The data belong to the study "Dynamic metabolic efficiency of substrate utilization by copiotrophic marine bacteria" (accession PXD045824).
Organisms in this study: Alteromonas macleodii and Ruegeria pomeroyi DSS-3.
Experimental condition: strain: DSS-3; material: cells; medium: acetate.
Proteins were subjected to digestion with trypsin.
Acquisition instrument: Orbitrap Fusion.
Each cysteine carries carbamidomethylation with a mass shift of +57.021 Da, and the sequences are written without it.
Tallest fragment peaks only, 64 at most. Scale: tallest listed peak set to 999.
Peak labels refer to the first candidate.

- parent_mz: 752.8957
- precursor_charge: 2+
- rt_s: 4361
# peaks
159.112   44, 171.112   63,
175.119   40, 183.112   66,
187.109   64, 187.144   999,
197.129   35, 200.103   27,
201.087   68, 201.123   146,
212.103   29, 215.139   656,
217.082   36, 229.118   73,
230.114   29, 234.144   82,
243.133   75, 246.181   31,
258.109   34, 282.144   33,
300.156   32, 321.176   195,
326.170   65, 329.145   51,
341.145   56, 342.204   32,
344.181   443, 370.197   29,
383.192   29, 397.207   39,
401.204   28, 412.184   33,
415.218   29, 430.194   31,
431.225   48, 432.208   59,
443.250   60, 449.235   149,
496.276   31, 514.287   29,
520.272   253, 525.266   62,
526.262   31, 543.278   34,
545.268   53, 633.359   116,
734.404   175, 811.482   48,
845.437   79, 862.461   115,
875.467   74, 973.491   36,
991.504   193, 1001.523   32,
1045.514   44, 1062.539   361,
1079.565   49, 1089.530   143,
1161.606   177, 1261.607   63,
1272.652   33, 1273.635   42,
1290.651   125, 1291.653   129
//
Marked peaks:
m/z 171.112: VA internal
m/z 187.144: a2
m/z 197.129: b2-18
m/z 200.103: AQ internal
m/z 201.087: AE internal
m/z 201.123: EV-28 internal
m/z 212.103: QT-18 internal
m/z 215.139: b2
m/z 229.118: EV internal
m/z 230.114: QT internal
m/z 234.144: y2
m/z 243.133: LE internal
m/z 258.109: EQ internal
m/z 282.144: EVA-18 internal
m/z 300.156: EVA internal
m/z 321.176: y3
m/z 326.170: b3-18
m/z 329.145: AEQ internal
m/z 342.204: LEV internal
m/z 344.181: b3
m/z 430.194: AEQT internal
m/z 431.225: y4-18
m/z 432.208: y4-17
m/z 443.250: b4
m/z 449.235: y4
m/z 496.276: b5-18
m/z 514.287: b5
m/z 520.272: y5
m/z 633.359: y6
m/z 734.404: y7
m/z 845.437: y8-17
m/z 862.461: y8
m/z 973.491: y9-18
m/z 991.504: y9
m/z 1045.514: y10-17
m/z 1062.539: y10
m/z 1161.606: y11
m/z 1272.652: y12-18
m/z 1273.635: y12-17
m/z 1290.651: y12
m/z 1291.653: y12+i
Candidate: TLEVAEQTLAQSSK
Estimated probability: 0.99
PTMs: none
Molecular formula: C63H109N17O25
Error: -0.8 ppm
Explained intensity: 83%
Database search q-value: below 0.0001
Protein: C4-dicarboxylate transport sensor protein DctB (SPO1891, Q5LS77)
Residues: 349-362
Organism: Ruegeria pomeroyi
Precursor neutral mass: 1503.777 Da